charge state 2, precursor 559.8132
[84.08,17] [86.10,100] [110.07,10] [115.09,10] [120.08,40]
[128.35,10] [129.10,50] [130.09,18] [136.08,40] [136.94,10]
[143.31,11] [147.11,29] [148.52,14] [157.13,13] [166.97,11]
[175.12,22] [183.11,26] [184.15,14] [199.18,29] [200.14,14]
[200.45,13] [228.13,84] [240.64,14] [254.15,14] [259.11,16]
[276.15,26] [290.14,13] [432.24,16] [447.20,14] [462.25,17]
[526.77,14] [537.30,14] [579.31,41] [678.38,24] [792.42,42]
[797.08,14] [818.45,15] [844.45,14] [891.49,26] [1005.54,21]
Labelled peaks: 147.11 (y(1)), 276.15 (y(2)), 432.24 (y(4)), 579.31 (y(5)), 678.38 (y(6)), 792.42 (y(7)), 891.49 (y(8)), 1005.54 (y(9)), 228.13 (b(2)), 129.10 (y(1)-H2O), 130.09 (y(1)-NH3), 200.14 (a(2)), 84.08 (immonium K-NH3), 86.10 (immonium L/I), 120.08 (immonium F)
Leading candidate: LNVNVFGVEK [high, 99%]
Precursor mass error: -1.2 ppm
Explained intensity: 58%
Backbone bonds with an ion: 8 of 9
Measured neutral mass: 1117.612 Da

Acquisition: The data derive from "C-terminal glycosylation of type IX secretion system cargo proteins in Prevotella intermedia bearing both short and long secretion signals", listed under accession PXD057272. Sample: Prevotella intermedia ATCC 25611 = DSM 20706. Conditions of this sample: strain: ATCC 25611; medium: brain-heart infusion and tryptic soy broth with hemin, vitamin K and cysteine; time: 24 h growth. Digestion: trypsin. MS used: Orbitrap Fusion Lumos.